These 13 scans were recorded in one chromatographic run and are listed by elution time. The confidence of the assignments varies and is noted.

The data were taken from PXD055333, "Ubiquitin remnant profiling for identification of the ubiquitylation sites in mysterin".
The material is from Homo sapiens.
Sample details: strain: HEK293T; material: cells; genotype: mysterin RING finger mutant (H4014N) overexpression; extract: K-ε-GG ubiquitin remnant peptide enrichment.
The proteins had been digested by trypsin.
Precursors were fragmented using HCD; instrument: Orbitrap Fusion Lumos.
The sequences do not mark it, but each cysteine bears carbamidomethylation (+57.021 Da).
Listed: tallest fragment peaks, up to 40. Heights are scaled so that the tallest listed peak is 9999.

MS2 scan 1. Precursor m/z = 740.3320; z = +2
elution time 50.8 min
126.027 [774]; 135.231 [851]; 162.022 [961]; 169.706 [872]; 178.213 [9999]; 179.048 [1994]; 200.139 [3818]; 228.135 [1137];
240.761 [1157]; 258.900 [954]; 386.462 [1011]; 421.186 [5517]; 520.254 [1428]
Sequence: NIDQCSEIVK(gg)C (90%)
Annotation: y1 at 179.048, y2 at 421.186, y3 at 520.254, b2 at 228.135, a2 at 200.139

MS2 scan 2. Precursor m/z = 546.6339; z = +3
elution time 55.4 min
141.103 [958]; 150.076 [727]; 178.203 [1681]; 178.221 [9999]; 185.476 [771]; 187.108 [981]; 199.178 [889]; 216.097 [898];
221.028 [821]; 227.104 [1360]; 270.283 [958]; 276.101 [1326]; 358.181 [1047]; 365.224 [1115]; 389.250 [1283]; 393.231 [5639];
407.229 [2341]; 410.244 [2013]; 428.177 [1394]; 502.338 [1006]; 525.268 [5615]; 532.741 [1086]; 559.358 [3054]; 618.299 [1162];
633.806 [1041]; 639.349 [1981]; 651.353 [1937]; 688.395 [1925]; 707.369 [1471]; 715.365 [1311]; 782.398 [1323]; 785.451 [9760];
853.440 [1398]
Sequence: PALQDLSQPEGLK(gg)K (55%) or PALQDLSQPEGLKK(gg) (40%)
The fragments leave the site open.
Annotation for the first candidate: y2 at 389.250, y3 at 502.338, y4 at 559.358, y5 at 688.395, y6 at 785.451, y6^2 at 393.231, b4 at 410.244, b5 at 525.268, b8 at 853.440, b7-H2O at 707.369, a2 at 141.103, internal SQ at 216.097, internal PE at 227.104, internal PEGLK(gg) at 639.349

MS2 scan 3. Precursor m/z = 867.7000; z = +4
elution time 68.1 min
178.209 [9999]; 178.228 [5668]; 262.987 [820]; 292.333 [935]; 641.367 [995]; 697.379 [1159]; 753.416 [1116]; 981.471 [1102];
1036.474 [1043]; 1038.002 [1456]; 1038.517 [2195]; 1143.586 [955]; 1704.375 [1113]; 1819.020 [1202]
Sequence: KFVIHPESNNLIIIETDHNAYTEATK(gg)AQR picked at isotope +1 (55%)
Annotation: y16^2 at 981.471, y17^2 at 1038.002, b13^2 at 753.416, b20^2 at 1143.586

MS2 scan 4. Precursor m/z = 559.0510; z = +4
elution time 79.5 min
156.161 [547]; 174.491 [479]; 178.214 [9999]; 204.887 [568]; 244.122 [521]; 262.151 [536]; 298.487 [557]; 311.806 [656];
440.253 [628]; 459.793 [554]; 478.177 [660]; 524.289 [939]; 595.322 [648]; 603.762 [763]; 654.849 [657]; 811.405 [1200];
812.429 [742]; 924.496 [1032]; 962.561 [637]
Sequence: VFHIANELLQTEK(gg)AYVSR picked at isotope +1 (90%)
Annotation: y2 at 262.151, y4 at 524.289, y5 at 595.322, y10^2 at 654.849, b7 at 811.405, b8 at 924.496

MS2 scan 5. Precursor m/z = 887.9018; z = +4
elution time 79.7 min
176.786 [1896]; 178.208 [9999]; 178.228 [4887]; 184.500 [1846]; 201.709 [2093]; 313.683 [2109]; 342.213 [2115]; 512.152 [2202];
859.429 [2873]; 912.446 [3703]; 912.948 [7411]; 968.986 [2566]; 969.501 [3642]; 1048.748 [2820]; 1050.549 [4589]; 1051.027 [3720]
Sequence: ASGPDGECDSNGPGFYLYDLGSTHGTFLNK(gg)TR picked at isotope +1 (50%) or ASGPDGECDSNGPGFYLYDLGSTHGTFLN(deam)K(gg)TR (5%)
Deamidation and a 13C precursor both add about 1 Da.
Annotation for the first candidate: y8 at 1050.549, y15^2 at 912.446, y16^2 at 968.986, y15^2 isotope at 912.948

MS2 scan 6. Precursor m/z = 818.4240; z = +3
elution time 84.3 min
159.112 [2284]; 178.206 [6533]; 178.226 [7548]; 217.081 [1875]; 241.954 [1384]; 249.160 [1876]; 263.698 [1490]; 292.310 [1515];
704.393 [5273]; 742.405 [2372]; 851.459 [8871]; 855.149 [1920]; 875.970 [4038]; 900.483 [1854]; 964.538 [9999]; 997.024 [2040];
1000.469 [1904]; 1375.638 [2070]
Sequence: K(gg)IADSIGCSTNNILFLTDVTR picked at isotope +1 (90%)
Annotation: y6 at 704.393, y7 at 851.459, y8 at 964.538, b6 at 742.405, b12 at 1375.638, internal TD at 217.081

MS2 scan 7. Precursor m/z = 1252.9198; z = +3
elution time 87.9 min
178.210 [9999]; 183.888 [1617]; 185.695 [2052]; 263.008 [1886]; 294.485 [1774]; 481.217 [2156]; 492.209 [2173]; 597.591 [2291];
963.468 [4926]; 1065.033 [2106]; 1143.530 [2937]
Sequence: YEQAIQCYTEAISLCPTEK(gg)NVDLSTFYQNR picked at isotope +1 (60%)
Annotation: y9 at 1143.530, y15^2 at 963.468, b4 at 492.209

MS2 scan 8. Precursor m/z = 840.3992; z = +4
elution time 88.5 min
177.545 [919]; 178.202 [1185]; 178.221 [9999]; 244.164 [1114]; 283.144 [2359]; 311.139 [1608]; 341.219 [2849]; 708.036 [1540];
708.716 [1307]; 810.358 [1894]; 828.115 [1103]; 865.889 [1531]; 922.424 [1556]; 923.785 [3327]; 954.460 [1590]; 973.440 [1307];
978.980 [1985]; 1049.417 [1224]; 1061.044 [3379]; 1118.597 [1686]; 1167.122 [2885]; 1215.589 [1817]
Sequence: FYYDPPEFQTIIIGDNK(gg)TQYHMGYFR picked at isotope +1 (90%)
Annotation: y6 at 810.358, y7 at 973.440, y13^2 at 865.889, y14^2 at 922.424, y15^2 at 978.980, y22^3 at 923.785, b2 at 311.139, a2 at 283.144

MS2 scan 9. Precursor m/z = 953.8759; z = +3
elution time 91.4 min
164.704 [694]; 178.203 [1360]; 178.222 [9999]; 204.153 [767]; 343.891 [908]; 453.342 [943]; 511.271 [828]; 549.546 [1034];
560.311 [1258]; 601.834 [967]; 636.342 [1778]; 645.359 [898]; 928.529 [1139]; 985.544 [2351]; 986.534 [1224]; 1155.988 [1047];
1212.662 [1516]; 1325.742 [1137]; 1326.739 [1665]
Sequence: HQLASISSPVVTSLLINLGSPVK(gg)EVR picked at isotope +1 (60%)
Annotation: y4 at 645.359, y7 at 928.529, y8 at 985.544, y10 at 1212.662, y11 at 1325.742, b11^2 at 560.311, b12-H2O^2 at 601.834, y11 isotope at 1326.739

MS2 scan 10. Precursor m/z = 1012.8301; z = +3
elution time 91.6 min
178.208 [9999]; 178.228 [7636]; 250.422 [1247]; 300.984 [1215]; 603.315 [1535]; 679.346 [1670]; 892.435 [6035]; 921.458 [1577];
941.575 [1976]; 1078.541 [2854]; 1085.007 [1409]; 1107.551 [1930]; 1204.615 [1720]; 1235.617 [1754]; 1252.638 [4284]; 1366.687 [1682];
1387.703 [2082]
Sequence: WNK(gg)VIHCTVPPGVDSFYLEIFDER picked at isotope +1 (60%)
Annotation: y5 at 679.346, y7 at 921.458, y15^2 at 892.435, b9 at 1252.638, b20^2 at 1235.617, b22^2 at 1366.687

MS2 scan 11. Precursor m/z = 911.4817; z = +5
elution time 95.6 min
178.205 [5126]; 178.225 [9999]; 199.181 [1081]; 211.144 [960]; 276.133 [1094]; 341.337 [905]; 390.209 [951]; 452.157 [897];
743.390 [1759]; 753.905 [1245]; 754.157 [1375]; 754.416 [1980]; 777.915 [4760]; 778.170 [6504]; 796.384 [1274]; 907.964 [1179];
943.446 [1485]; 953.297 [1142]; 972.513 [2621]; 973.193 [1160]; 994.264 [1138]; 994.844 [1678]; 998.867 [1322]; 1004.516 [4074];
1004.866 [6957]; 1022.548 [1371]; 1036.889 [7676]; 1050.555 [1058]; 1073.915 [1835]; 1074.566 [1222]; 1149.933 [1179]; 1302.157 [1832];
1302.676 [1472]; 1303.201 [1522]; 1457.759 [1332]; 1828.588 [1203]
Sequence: LLPIDGANDLFFQPPPLTPTSK(gg)VYTIRPYFPKDEASVYK picked at isotope +1 (35%) or LLPIDGANDLFFQPPPLTPTSKVYTIRPYFPK(gg)DEASVYK picked at isotope +1 (15%) or LLPIDGANDLFFQPPPLTPTSKVYTIRPYFPKDEASVYK(gg) picked at isotope +1 (10%)
The fragments leave the site open.
Annotation for the first candidate: y21^2 at 1302.157, y24^2 at 1457.759, y25^3 at 1004.516, y26^3 at 1036.889, b10 at 1022.548, a2 at 199.181

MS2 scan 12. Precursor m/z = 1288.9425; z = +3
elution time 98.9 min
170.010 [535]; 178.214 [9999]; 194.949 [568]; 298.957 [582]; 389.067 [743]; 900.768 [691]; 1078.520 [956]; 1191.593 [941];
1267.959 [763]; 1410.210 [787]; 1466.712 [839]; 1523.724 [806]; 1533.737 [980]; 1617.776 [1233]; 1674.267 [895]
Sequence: DGQAM(ox)LWDLNEGK(gg)HLYTLDGGDIINALCFSPNR picked at isotope +1 (60%)
Annotation: y9 at 1078.520, y10 at 1191.593, y14 at 1533.737, y26^2 at 1523.724

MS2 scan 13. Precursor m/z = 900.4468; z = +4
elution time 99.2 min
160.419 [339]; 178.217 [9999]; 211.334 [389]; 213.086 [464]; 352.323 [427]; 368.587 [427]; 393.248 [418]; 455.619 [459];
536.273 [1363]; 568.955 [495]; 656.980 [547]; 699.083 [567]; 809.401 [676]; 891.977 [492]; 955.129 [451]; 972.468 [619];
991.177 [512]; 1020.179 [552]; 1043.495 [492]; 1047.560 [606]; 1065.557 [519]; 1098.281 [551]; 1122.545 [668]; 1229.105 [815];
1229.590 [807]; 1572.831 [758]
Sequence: TFGETHPFTK(gg)LVVDLTDIDPDVAYSSVPYEK picked at isotope +1 (60%)
Annotation: y4 at 536.273, y7 at 809.401, y8 at 972.468, y9 at 1043.495, b19^2 at 1122.545